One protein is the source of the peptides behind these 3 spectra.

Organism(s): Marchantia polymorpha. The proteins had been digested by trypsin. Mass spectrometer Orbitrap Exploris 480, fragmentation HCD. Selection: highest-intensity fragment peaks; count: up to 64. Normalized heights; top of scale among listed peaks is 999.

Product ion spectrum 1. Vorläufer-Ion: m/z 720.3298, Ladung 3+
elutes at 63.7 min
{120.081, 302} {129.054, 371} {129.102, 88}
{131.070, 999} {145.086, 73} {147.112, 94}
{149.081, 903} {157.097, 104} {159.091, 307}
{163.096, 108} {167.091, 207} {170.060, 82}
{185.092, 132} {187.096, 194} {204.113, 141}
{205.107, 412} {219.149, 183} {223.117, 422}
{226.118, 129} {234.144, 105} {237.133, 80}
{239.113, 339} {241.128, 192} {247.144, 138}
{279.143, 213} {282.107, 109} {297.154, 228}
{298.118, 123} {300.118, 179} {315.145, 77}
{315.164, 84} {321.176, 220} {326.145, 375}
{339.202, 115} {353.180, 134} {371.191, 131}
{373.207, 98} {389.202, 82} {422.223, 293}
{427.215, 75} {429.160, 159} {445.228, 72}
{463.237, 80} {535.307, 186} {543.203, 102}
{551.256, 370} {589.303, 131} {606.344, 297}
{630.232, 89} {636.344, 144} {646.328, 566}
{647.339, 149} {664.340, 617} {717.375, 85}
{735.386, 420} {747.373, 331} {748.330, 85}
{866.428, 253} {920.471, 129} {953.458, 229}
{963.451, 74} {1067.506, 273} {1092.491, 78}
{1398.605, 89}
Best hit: THSPQLPSDENSMEALTSSK
Match probability: 90%
Runners-up: none
Labelled peaks:
  147.112 y1 +K
  234.144 y2 +S
  321.176 y3 +S
  422.223 y4 +T
  535.307 y5 +L
  606.344 y6 +A
  735.386 y7 +E
  866.428 y8 +M
  953.458 y9 +S
  1067.506 y10 +N
  1398.605 y13 +SDE
  748.330 y14^2+ +P
  239.113 b2 +TH
  326.145 b3 +S
  551.256 b5 +PQ
  664.340 b6 +L
  963.451 b9 +PSD
  1092.491 b10 +E
  129.102 y1-H2O
  717.375 y7-H2O
  646.328 b6-H2O
  636.344 a6
  282.107 internal-PSD-H2O
  300.118 internal-PSD
  339.202 internal-PQL
  373.207 internal-ALTS
  389.202 internal-LTSS
  429.160 internal-PSDE
  543.203 internal-PSDEN
  630.232 internal-PSDENS

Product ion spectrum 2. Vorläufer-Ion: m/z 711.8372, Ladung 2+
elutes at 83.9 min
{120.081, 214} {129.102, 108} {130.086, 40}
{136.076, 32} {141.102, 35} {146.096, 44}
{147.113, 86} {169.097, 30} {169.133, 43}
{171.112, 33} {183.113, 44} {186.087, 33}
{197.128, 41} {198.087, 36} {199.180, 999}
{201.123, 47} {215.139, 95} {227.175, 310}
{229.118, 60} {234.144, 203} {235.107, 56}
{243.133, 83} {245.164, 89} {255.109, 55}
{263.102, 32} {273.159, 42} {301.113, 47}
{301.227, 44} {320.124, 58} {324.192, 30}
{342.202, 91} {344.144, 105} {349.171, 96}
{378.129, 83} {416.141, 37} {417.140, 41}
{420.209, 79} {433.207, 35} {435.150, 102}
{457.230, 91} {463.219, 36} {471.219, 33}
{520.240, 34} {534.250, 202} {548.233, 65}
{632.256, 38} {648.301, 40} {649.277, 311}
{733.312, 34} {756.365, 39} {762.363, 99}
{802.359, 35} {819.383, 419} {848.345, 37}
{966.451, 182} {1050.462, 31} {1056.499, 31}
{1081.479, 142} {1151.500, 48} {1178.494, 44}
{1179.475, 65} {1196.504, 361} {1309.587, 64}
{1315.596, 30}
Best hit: LLDDFGIDNADSK
Match probability: 99%
Runners-up: none
Labelled peaks:
  147.113 y1 +K
  234.144 y2 +S
  349.171 y3 +D
  420.209 y4 +A
  534.250 y5 +N
  649.277 y6 +D
  762.363 y7 +I
  819.383 y8 +G
  966.451 y9 +F
  1081.479 y10 +D
  1196.504 y11 +D
  1309.587 y12 +L
  227.175 b2 +LL
  342.202 b3 +D
  457.230 b4 +D
  129.102 y1-H2O
  130.086 y1-NH3
  632.256 y6-NH3
  802.359 y8-NH3
  1178.494 y11-H2O
  1179.475 y11-NH3
  324.192 b3-H2O
  1056.499 b10-H2O
  199.180 a2
  171.112 internal-GI
  186.087 internal-NA
  201.123 internal-LD-CO
  229.118 internal-LD
  235.107 internal-DF-CO
  263.102 internal-DF
  301.113 internal-DNA
  320.124 internal-DFG
  344.144 internal-LDD
  378.129 internal-DDF
  416.141 internal-DNAD
  433.207 internal-DFGI
  435.150 internal-DDFG
  120.081 imm. F

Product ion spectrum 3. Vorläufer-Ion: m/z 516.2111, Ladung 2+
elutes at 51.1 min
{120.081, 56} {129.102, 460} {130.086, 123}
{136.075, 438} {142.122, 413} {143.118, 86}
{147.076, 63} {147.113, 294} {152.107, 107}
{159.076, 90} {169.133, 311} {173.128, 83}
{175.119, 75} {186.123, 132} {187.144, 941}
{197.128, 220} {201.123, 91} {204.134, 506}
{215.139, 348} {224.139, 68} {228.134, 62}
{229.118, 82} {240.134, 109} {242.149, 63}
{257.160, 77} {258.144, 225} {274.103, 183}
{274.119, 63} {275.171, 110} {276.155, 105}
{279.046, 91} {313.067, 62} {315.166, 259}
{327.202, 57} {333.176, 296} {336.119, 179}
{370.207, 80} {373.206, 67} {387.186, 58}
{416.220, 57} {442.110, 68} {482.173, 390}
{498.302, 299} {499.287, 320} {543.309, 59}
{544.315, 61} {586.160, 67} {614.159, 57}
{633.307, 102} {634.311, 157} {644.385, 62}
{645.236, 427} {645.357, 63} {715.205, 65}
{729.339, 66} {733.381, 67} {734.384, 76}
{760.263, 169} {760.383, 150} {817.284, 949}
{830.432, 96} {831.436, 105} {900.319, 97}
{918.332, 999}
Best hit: ITGDYC[+45.9877]EGK
Match probability: 99%
Runners-up: none
Labelled peaks:
  147.113 y1 +K
  204.134 y2 +G
  333.176 y3 +E
  482.173 y4 +C[+45.9877]
  645.236 y5 +Y
  760.263 y6 +D
  817.284 y7 +G
  918.332 y8 +T
  215.139 b2 +IT
  387.186 b4 +GD
  129.102 y1-H2O
  130.086 y1-NH3
  186.123 y2-H2O
  315.166 y3-H2O
  900.319 y8-H2O
  197.128 b2-H2O
  187.144 a2
  159.076 internal-TG
  274.103 internal-TGD
  279.046 internal-C[+45.9877]E
  313.067 internal-YC[+45.9877]
  336.119 internal-GDY
  442.110 internal-YC[+45.9877]E
  136.075 imm. Y

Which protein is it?
Ig-like domain-containing protein (MARPO_0023s0068, A0A2R6XCJ3).